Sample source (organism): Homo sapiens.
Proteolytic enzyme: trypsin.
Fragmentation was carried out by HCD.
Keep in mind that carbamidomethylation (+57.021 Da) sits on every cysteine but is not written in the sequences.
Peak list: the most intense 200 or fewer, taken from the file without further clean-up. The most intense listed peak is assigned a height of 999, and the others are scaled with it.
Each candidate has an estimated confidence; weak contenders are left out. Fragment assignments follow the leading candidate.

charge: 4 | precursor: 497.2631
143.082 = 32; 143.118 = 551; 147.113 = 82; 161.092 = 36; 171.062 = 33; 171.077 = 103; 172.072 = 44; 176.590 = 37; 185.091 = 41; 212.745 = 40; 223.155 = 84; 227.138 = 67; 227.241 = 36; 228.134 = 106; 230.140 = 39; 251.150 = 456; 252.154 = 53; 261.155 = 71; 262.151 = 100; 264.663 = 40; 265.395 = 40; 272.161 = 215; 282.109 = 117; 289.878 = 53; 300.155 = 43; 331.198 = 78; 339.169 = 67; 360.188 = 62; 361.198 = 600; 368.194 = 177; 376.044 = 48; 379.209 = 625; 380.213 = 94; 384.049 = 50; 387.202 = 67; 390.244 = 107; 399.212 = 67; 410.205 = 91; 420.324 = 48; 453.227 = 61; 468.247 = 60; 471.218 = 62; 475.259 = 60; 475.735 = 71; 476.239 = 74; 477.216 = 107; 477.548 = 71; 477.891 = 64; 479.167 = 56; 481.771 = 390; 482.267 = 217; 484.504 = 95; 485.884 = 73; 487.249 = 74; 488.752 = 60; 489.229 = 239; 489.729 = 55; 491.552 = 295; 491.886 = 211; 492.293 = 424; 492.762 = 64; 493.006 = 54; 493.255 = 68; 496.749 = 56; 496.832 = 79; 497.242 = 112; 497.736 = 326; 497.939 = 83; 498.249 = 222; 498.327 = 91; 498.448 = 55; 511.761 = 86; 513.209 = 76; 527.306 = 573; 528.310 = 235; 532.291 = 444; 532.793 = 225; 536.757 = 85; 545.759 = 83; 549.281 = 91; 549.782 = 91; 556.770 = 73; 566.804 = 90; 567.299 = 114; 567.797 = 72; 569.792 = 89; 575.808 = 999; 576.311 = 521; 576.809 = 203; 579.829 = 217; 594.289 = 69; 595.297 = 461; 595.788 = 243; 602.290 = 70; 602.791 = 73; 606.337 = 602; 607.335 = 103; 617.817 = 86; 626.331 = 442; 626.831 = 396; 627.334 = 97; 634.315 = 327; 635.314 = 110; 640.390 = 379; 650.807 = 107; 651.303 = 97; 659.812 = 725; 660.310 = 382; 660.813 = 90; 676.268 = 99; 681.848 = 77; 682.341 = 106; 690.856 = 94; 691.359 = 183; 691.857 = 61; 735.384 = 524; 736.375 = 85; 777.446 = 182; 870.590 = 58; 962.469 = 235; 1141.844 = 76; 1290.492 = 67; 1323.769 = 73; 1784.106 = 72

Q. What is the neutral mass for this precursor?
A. Mass (neutral) 1985.023 Da, computed as (m/z − 1.00728) × 4.

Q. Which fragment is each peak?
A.
* 147.113 = y1 +K
* 390.244 = y3 +SR
* 527.306 = y4 +H
* 640.390 = y5 +I
* 777.446 = y6 +H
* 481.771 = y8²⁺ +AN
* 532.291 = y9²⁺ +T
* 575.808 = y10²⁺ +S
* 626.331 = y11²⁺ +T
* 690.856 = y12²⁺ +E
* 251.150 = b2 +HL
* 379.209 = b3 +Q
* 492.293 = b4 +L
* 606.337 = b5 +N
* 735.384 = b6 +E
* 368.194 = b6²⁺
* 487.249 = b13³⁺
* 566.804 = y10-H2O²⁺
* 567.299 = y10-NH3²⁺
* 617.817 = y11-NH3²⁺
* 681.848 = y12-H2O²⁺
* 682.341 = y12-NH3²⁺
* 361.198 = b3-H2O
* 410.205 = b7-NH3²⁺
* 453.227 = b8-H2O²⁺
* 223.155 = a2
* 492.762 = p-H2O⁴⁺
* 493.006 = p-NH3⁴⁺
* 228.134 = LN internal
* 252.154 = b2 iso1
* 380.213 = b3 iso1
* 493.255 = p-NH3⁴⁺ iso1
* 528.310 = y4 iso1
* 532.793 = y9²⁺ iso1
* 567.797 = y10-NH3²⁺ iso1
* 576.311 = y10²⁺ iso1
* 576.809 = y10²⁺ iso2
* 607.335 = b5 iso1
* 626.831 = y11²⁺ iso1
* 627.334 = y11²⁺ iso2

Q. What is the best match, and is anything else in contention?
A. {"HLQLNETSTANHIHSRK": "near certain, 99%"}

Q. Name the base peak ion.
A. m/z 575.808 is due to y10²⁺, that is, the last 10 residues (STANHIHSRK), charge 2+.